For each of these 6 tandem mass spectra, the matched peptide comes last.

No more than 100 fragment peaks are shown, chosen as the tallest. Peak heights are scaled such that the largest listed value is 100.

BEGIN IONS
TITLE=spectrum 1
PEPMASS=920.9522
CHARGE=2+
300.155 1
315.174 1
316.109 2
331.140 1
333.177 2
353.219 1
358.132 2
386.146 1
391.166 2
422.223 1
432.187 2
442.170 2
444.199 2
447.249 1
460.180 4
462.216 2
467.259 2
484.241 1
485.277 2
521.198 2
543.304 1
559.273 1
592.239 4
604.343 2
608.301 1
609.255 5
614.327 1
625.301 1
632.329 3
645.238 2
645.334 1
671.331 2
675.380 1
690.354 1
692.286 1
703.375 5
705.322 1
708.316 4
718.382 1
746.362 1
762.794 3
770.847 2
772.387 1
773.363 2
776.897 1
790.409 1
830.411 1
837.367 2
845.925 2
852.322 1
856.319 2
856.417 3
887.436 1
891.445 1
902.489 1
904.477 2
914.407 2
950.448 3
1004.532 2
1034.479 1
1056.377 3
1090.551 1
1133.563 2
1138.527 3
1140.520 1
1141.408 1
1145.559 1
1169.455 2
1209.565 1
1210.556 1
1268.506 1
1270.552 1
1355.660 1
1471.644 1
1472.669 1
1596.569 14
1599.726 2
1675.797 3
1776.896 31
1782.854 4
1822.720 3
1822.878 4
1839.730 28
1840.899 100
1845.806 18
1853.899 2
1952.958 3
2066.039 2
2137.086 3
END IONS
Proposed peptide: KLQDFASTIEVM(ox)EEGK - 99%
Mods: oxidation on M12
Molecular formula: C79H129N19O29S
Theoretical neutral mass: 1839.8924 Da
Bond coverage: 12 of 15
Observed mass: 1839.890 Da
Stretches of unproven order: K1-L2, E14-K16
Annotated peaks:
1840.899 precursor
703.375 b6
609.255 y5
708.316 y6
592.239 y5-17
632.329 b5
1138.527 y10
950.448 y8
333.177 y3
462.216 y4
837.367 y7
1004.532 b9
1133.563 b10
773.363 y7-64
485.277 b4
604.343 a5
467.259 b4-18
1599.726 y14
1145.559 y11-64
891.445 b8
614.327 b5-18
675.380 a6
790.409 b7
1209.565 y11
772.387 b7-18
1034.479 y9-17
746.362 b13-17(2+)
1471.644 y13
353.219 b3-17
690.354 b12(2+)

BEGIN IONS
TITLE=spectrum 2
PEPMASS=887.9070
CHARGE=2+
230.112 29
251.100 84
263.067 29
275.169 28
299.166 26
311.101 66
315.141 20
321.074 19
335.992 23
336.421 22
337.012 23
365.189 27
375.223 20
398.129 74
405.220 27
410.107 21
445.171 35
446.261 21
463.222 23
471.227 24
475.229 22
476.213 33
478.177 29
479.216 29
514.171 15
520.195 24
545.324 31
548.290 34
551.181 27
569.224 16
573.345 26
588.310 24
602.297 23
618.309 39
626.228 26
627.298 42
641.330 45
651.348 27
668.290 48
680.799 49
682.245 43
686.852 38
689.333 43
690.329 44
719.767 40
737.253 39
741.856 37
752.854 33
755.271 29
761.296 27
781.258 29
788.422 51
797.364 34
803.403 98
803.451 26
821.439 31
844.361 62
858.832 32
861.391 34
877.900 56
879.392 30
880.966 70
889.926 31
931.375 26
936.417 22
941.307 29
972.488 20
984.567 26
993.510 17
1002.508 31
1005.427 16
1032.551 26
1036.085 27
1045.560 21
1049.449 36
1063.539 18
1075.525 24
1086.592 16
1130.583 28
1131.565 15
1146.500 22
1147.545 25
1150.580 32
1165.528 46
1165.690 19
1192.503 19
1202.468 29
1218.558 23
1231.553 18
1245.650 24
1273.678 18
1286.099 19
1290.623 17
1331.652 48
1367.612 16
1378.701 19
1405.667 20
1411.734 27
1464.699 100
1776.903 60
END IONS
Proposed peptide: YM(ox)SPMEAQEFGILDK - 99%
Mods: oxidation on M2
Molecular formula: C78H119N17O26S2
Theoretical neutral mass: 1773.7954 Da
Bond coverage: 7 of 14
Observed mass: 1773.799 Da
Stretches of unproven order: Y1-M2, P4-M5, A7-Q8, E9-F10, G11-I12, L13-K15
Annotated peaks:
1464.699 y13
311.101 b2
689.333 y12(2+)
737.253 b6-18
797.364 y14-18(2+)
545.324 y5
1002.508 y9-18
821.439 y7
879.392 precursor-17(2+)
755.271 b6
626.228 b5
375.223 y3
1131.565 y10-18

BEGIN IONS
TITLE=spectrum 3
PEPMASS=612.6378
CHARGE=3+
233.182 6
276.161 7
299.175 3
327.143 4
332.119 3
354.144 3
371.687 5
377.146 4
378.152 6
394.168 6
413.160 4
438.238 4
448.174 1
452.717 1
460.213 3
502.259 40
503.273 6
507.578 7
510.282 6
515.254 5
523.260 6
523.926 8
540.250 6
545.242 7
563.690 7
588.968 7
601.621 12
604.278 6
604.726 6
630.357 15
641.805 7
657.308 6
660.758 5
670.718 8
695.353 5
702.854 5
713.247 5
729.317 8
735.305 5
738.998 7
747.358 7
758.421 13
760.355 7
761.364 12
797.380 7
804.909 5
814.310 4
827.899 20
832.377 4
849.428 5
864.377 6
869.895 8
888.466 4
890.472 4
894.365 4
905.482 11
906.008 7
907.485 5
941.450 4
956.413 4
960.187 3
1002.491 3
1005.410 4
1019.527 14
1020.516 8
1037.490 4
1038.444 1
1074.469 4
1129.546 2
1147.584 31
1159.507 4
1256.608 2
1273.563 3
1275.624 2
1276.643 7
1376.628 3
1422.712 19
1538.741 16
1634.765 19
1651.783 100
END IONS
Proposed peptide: AINDFQQNFQKPETR - 99%
Mods: none
Molecular formula: C80H122N24O26
Theoretical neutral mass: 1834.8962 Da
Bond coverage: 9 of 14
Observed mass: 1834.892 Da
Stretches of unproven order: A1-I2, F5-Q6, P12-R15
Annotated peaks:
1651.783 y13
502.259 y4
1147.584 y9
1634.765 y13-17
1422.712 y11
630.357 y5
1019.527 y8
758.421 y6
905.482 y7
702.854 y11-18(2+)
888.466 y7-17
377.146 int. NDF
299.175 b3
1002.491 y8-17

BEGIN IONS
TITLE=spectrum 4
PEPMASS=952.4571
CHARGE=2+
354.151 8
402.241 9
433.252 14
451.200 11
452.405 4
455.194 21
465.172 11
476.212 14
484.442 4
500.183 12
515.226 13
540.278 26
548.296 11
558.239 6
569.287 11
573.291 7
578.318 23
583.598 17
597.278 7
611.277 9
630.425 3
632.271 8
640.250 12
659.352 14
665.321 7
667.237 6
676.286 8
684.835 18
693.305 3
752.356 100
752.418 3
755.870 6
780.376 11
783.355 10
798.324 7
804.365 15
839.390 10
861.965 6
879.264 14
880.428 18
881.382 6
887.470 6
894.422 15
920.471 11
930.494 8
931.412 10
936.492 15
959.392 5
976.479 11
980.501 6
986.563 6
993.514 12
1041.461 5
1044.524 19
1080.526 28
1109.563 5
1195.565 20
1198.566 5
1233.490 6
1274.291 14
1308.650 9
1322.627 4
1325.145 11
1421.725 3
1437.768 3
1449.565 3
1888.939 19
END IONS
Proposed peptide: MTSYIIDSLQPDTTYR - 99%
Mods: none
Molecular formula: C83H130N20O29S
Theoretical neutral mass: 1902.9033 Da
Bond coverage: 8 of 15
Observed mass: 1902.900 Da
Stretches of unproven order: M1-Y4, P11-D12, T13-R16
Annotated peaks:
752.356 y6
1080.526 y9
540.278 y4
1195.565 y10
880.428 y7
993.514 y8
465.172 b4-18
976.479 y8-17
1308.650 y11
1421.725 y12

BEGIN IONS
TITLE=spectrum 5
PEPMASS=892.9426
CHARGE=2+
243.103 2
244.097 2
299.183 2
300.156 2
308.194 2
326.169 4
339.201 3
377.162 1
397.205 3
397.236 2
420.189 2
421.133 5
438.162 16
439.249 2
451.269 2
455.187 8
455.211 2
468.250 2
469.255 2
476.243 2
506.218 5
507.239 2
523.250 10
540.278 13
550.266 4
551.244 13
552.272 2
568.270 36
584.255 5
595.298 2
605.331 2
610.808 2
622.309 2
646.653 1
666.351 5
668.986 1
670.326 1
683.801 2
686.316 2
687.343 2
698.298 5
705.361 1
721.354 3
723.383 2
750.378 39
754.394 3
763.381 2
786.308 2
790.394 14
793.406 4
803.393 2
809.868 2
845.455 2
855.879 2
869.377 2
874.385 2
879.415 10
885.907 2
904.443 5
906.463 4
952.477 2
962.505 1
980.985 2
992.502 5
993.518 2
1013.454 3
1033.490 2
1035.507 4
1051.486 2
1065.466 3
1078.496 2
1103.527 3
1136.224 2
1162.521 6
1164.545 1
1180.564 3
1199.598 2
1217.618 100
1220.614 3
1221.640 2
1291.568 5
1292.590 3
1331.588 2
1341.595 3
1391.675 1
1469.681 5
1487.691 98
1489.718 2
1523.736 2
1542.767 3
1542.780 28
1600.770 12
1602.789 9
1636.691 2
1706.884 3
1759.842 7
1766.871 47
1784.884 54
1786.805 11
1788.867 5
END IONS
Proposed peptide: QNPDIPQLEPSDYLR - 99%
Mods: none
Molecular formula: C78H121N21O27
Theoretical neutral mass: 1783.8741 Da
Bond coverage: 7 of 14
Observed mass: 1783.871 Da
Stretches of unproven order: Q1-N2, P3-D4, P6-Q7, P10-D12, Y13-R15
Annotated peaks:
1217.618 y10
1784.884 precursor
750.378 y6
568.270 b5
1542.780 y13
438.162 b4-17
551.244 b5-17
540.278 a5
879.415 y7
455.187 b4
992.502 y8
1035.507 b9
550.266 b5-18
906.463 b8
326.169 int. PDI
339.201 int. IPQ
1103.527 y9-17
1199.598 y10-18
552.272 y9-17(2+)
763.381 y13-17(2+)
451.269 y3

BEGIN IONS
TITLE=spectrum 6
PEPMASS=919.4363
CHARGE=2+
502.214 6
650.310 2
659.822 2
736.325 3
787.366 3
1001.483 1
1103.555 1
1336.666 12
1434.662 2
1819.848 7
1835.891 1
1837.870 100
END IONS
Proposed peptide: KEEDPHTTLHETASSR - 90%
Mods: none
Molecular formula: C75H120N24O30
Theoretical neutral mass: 1836.8602 Da
Bond coverage: 4 of 15
Observed mass: 1836.858 Da
Stretches of unproven order: K1-D4, P5-H6, T7-L9, E11-R16
Annotated peaks:
1837.870 precursor
1336.666 y12
502.214 b4
787.366 y7
736.325 b6
1434.662 y13-17
659.822 y12-18(2+)
650.310 y6

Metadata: The analysed material came from Mus musculus. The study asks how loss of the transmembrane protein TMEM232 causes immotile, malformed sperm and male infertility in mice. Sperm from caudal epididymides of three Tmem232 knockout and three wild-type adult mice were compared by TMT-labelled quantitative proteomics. The proteins had been digested by trypsin. Data acquired on timsTOF Pro. Peaks come from MaxQuant's processed lists, in which most multiply charged fragments are given as 1+.